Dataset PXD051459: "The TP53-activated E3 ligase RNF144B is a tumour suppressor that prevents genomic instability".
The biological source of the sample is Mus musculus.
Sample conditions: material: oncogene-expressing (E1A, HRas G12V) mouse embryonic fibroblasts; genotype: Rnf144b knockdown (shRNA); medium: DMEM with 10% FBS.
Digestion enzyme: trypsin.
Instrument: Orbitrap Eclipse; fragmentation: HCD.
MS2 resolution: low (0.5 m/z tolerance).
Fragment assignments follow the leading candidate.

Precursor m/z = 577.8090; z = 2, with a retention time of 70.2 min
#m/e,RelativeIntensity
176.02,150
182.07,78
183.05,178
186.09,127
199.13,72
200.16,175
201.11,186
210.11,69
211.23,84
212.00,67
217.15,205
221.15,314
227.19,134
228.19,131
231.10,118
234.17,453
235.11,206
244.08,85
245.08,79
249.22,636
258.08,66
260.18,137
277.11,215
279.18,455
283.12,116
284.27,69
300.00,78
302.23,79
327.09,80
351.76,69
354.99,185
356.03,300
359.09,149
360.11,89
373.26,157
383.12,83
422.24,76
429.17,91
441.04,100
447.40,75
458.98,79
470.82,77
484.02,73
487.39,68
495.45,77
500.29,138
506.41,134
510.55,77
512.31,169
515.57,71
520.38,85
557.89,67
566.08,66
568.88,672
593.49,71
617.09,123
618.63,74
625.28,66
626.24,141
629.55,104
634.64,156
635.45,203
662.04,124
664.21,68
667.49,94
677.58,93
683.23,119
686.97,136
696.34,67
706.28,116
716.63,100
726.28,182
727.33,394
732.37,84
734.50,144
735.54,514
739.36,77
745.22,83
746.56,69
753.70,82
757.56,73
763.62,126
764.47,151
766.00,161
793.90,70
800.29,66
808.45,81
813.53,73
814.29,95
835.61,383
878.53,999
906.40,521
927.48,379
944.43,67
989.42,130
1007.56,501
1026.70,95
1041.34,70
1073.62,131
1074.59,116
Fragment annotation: 221.15 is a2; 231.10 is b2-H2O; 249.22 is b2; 260.18 is y2; 302.23 is b3-H2O; 373.26 is b4-H2O; 520.38 is b5; 568.88 is prec-H2O^2; 635.45 is y5; 667.49 is b6; 746.56 is y6-H2O; 764.47 is y6; 835.61 is y7; 906.40 is y8; 1007.56 is y9
Peptide matches: {"FTAAEFEVLK": "99%"}
Mods: none | Formula: C55H83N11O16 | Monoisotopic mass: 1153.6019 Da | Precursor error: +1.3 ppm | Cleavages seen: 7 of 9 | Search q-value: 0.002 | Source protein: Intraflagellar transport protein 52 homolog (Ift52, Q62559) | Position in protein: 65-74 | Neutral mass: 1153.603 Da